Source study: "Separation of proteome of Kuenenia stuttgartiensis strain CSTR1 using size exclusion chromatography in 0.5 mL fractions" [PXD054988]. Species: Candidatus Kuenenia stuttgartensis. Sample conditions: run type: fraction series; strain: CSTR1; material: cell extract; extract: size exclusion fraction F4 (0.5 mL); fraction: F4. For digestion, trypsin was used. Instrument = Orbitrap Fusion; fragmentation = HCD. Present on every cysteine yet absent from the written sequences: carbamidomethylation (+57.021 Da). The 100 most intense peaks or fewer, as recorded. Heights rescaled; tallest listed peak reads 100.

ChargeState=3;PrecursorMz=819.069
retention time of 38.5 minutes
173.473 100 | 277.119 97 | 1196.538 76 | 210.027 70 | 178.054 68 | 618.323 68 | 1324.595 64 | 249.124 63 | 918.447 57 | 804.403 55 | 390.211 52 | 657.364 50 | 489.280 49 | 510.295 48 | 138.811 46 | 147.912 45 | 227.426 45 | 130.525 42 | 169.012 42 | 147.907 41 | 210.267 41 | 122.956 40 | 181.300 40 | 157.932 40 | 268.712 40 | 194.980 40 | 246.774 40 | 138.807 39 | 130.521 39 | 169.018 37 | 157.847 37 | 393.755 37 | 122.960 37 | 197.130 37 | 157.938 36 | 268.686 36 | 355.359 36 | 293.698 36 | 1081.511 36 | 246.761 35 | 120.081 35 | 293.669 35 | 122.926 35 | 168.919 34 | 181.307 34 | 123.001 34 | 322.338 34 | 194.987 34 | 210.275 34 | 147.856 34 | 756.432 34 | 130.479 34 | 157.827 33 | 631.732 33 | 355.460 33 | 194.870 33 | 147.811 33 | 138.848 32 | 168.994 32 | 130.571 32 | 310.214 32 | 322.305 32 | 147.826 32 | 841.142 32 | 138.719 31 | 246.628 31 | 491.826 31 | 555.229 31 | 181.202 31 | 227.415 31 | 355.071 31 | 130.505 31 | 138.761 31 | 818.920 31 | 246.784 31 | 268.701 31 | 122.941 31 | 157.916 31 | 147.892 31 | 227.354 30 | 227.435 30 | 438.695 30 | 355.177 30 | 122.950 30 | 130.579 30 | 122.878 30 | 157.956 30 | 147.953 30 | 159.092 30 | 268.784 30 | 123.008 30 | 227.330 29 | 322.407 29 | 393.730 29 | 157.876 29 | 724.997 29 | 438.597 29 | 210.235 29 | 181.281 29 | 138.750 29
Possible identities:
  EFVPVLAEFVQDYNWEVTNR [0.99]
Modifications: none
Theoretical neutral mass: 2454.1856 Da
Share of listed intensity explained: 19%
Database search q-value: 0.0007
Precursor neutral mass: 2454.185 Da
Ion assignments: 277.119 (b2) | 1196.538 (y9) | 618.323 (y5) | 1324.595 (y10) | 249.124 (a2) | 918.447 (y7) | 804.403 (y6) | 390.211 (y3) | 489.280 (y4) | 1081.511 (y8) | 120.081 (Imm-F) | 756.432 (b7) | 159.092 (Imm-W)